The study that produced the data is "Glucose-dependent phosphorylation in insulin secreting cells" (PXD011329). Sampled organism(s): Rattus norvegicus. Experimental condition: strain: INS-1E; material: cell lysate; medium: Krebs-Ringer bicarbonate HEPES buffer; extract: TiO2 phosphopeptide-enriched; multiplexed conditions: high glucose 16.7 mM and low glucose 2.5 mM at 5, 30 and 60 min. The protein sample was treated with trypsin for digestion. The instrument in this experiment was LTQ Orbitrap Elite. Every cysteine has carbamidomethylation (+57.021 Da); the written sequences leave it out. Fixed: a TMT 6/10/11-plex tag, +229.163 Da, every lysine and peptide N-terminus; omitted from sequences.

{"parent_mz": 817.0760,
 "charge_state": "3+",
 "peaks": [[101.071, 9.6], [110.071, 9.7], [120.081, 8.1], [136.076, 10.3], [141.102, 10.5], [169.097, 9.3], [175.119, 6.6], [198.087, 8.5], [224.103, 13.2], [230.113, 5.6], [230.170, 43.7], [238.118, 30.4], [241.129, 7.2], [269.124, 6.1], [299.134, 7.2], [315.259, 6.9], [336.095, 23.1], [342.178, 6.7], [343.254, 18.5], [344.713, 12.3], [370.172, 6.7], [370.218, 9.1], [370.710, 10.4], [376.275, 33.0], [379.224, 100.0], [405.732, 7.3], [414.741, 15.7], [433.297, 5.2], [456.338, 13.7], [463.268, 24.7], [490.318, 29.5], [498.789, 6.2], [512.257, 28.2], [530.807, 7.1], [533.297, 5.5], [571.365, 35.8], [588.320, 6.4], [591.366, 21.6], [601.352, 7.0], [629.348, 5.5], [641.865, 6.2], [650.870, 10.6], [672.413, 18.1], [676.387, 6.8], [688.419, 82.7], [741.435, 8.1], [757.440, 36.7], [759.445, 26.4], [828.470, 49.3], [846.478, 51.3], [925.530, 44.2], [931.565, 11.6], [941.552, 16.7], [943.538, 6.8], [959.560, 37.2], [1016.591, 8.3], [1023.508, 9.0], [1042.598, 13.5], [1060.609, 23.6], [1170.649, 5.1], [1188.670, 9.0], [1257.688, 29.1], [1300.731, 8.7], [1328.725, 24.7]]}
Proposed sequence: ILDTSSLTQS[Phospho]APAS[Phospho]PTNK - firm, 99%
Mods: phosphorylation on S10 and phosphorylation on S14
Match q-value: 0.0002
Protein match: Regulatory associated protein of MTOR, complex 1 (Rptor, D3ZDU2)
Measured neutral mass: 2448.206 Da
Identified fragments: 376.28 y1, 490.32 y2, 591.37 y3, 688.42 y4, 344.71 y4++, 1023.51 y7, 512.26 y7++, 343.25 b1, 456.34 b2, 571.37 b3, 672.41 b4, 759.45 b5, 846.48 b6, 959.56 b7, 1060.61 b8, 1188.67 b9, 757.44 y5-H3PO4, 379.22 y5-H3PO4++, 414.74 y6-H3PO4++, 925.53 y7-H3PO4, 463.27 y7-H3PO4++, 498.79 y8-H3PO4++, 741.44 b5-H2O, 828.47 b6-H2O, 941.55 b7-H2O, 1042.60 b8-H2O, 1170.65 b9-H2O, 1257.69 b10-H3PO4, 1328.73 b11-H3PO4, 315.26 a1, 931.57 a7, 141.10 internal AP-CO, 169.10 internal AP, 230.11 internal TQ, 336.10 internal S[Phospho]AP, 101.07 imm(Q), 230.17 cleaved tag